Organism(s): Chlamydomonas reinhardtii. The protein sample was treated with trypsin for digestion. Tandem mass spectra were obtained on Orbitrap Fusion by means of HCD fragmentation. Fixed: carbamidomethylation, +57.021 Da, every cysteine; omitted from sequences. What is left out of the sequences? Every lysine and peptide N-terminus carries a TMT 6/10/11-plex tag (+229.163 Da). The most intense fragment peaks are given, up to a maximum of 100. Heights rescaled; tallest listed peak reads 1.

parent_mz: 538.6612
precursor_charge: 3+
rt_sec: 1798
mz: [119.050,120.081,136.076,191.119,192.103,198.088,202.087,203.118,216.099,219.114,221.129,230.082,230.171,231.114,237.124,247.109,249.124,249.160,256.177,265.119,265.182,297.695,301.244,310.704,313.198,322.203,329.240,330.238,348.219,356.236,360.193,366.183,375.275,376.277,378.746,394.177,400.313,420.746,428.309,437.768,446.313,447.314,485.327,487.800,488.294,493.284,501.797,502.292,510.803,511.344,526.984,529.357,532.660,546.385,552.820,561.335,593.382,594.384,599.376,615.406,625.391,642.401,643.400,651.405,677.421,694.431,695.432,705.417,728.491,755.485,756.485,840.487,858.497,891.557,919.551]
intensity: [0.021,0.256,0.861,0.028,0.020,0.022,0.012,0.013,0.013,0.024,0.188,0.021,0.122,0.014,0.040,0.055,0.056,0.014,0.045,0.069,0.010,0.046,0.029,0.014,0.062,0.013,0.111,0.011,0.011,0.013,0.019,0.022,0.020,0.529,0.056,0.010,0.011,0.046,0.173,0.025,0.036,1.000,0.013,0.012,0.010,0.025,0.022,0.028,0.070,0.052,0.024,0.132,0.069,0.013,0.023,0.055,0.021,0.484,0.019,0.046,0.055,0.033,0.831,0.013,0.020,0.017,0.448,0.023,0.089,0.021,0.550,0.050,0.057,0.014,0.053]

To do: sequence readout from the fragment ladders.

Precursor record: m/z 538.6612 | charge 3+ | neutral mass 1612.962 Da.

y series, read from the C-terminus, starting from water plus a proton (19.018):
y1 376.277: +357.259 = K(+229.16)
y2 447.314: +71.037 = A
y3 594.384: +147.070 = F
y4 695.432: +101.048 = T
y5 858.497: +163.065 = Y
MH+ minus the last y ion: 755.47 = unidentified residues

The b ladder begins at 1.007 (a proton) and is read from the N-terminus:
b1 329.240: +328.233 = V with the terminal +229.16
b2 428.309: +99.069 = V
b3 529.357: +101.048 = T
b4 643.400: +114.043 = N
b5 756.485: +113.085 = L/I
b6 919.551: +163.066 = Y

Answer: the peptide is VVTNLYTFAK, with calculated mass 1612.959 Da. The steps do not tell L from I, so the letters chosen there are not shown by the ladders.

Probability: 99%
Fragment annotation: y2 = 447.31 | imm(Y) = 136.08 | b4 = 643.40 | b5 = 756.49 | y1 = 376.28 | y3 = 594.38 | y4 = 695.43 | imm(F) = 120.08 | internal TF-CO = 221.13 | b2 = 428.31 | b3 = 529.36 | whole tag = 230.17 | b1 = 329.24 | a5 = 728.49 | precursor-H2O+++ = 532.66 | internal YT = 265.12 | y5 = 858.50 | internal TF = 249.12 | b4-H2O = 625.39 | internal YT-H2O = 247.11 | b6 = 919.55 | b3-H2O = 511.34 | y5-H2O = 840.49 | y3++ = 297.70 | y5-H2O++ = 420.75 | a4 = 615.41 | internal YT-CO = 237.12 | a1 = 301.24 | internal FA-CO = 191.12 | internal FA = 219.11 | internal TN-H2O = 198.09 | y4-H2O = 677.42 | a6 = 891.56 | internal TF-H2O = 231.11 | internal TN = 216.10 | a2 = 400.31 | y4++ = 348.22